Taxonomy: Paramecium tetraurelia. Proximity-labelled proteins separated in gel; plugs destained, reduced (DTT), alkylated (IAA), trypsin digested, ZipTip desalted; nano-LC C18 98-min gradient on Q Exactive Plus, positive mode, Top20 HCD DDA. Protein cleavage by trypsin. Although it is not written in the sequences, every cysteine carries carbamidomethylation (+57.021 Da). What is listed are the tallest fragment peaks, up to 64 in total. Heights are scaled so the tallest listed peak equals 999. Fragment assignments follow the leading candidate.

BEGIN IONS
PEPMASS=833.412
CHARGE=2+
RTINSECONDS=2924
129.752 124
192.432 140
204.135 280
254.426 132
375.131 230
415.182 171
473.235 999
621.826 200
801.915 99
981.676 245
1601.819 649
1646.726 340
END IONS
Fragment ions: 204.135 = y2+ +GK | 473.235 = y5+ +PGD | 375.131 = b3+ +(ac)-M(ox)QG
Best candidate: (ac)-M(ox)QGFKVETITPGDGK (60%)